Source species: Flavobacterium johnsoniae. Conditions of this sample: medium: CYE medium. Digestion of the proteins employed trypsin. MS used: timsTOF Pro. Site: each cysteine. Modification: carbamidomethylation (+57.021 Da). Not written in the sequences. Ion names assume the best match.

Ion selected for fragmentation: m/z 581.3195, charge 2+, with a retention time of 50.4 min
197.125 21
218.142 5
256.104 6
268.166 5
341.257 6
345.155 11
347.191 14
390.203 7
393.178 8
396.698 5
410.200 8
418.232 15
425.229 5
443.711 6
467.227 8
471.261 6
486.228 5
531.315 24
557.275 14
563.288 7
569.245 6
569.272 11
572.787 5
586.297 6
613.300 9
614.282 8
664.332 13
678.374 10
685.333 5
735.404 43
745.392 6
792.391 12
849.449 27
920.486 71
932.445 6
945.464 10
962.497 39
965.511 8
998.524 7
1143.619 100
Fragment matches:
| m/z | ion |
|---|---|
| 347.191 | y3 |
| 410.200 | b4-NH3 |
| 418.232 | y4 |
| 425.229 | y8++ |
| 467.227 | b5-NH3 |
| 531.315 | y5 |
| 678.374 | y6 |
| 735.404 | y7 |
| 849.449 | y8 |
| 920.486 | y9 |
Possible sequences:
- QLANGFLAEAK, 99%
Error: +4.7 ppm | Backbone bonds with an ion: 7 of 10 | Observed mass: 1160.624 Da